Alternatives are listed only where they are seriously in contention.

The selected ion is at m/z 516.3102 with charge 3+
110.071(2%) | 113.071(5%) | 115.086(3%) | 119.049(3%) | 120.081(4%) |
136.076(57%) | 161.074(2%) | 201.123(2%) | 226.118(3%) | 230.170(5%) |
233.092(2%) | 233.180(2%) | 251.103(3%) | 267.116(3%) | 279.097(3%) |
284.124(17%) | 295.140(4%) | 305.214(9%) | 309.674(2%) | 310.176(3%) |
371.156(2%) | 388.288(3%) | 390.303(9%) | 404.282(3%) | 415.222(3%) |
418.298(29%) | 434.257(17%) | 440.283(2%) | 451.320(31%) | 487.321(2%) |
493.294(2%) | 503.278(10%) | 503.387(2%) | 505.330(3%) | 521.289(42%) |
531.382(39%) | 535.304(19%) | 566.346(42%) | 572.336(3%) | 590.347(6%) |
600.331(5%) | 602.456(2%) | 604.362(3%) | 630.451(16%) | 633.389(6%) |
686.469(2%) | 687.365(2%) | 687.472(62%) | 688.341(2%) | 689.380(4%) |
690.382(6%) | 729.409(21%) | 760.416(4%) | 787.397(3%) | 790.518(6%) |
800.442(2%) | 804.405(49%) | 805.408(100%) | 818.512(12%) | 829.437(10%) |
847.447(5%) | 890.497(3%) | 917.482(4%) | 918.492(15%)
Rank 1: [TMTpro]-ILVGMYDK[TMTpro] - confident
Calculated monoisotopic mass: 1545.9086 Da
Error: +0.1 ppm
Intensity explained: 46%
Cleavages seen: 7 of 7
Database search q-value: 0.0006
Taxon: Rattus norvegicus
Peak annotations: 687.472 is b4, 136.076 is immonium Y, 566.346 is y2, 531.382 is b2, 451.320 is y1, 418.298 is b1, 729.409 is y3, 630.451 is b3, 818.512 is b5, 305.214 is tag ion, 390.303 is a1, 790.518 is a5, 251.103 is YD-CO internal, 279.097 is YD internal, 503.387 is a2, 602.456 is a3

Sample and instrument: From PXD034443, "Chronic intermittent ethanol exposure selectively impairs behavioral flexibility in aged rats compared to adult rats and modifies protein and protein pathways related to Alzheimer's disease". Sample from Rattus norvegicus. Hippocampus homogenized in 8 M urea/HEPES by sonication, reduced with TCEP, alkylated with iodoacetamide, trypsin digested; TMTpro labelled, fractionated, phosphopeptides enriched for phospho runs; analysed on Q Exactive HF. Sample details: material: hippocampus; time: young adult (8 weeks old at start); tmt mix: ethanol gavage and water gavage rats; fraction: 18. Protease used: trypsin. Instrument = Q Exactive HF.